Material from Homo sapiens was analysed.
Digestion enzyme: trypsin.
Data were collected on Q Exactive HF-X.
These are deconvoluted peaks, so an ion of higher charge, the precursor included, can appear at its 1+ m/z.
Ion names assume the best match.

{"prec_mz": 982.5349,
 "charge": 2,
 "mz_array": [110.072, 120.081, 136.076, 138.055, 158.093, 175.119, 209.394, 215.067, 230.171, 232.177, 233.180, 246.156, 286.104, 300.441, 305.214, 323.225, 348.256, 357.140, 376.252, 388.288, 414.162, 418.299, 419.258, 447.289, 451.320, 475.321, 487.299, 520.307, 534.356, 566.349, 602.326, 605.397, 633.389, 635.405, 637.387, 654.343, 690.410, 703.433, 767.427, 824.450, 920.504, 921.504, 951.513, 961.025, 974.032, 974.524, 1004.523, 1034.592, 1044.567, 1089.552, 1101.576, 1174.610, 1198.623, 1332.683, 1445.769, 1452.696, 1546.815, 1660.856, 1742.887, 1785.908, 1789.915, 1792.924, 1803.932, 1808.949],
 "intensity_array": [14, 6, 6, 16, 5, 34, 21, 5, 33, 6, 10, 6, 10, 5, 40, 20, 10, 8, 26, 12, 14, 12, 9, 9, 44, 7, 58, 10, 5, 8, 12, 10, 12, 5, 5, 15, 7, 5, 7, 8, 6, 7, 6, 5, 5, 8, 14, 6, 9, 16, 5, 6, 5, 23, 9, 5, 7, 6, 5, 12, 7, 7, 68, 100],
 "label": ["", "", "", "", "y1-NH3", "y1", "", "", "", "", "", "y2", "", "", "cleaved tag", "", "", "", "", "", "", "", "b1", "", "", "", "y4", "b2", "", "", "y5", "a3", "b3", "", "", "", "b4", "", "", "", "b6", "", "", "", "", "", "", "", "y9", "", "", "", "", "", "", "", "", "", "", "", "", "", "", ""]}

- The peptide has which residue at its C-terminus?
  Residue: arginine (R).

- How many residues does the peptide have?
  Residues: 15.

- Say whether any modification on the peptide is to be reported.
  Yes, list a TMTpro tag on the N-terminus.

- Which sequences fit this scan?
  [+304.2071]-NTLGTEITVEDQLAR - 99%

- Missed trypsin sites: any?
  No site was missed.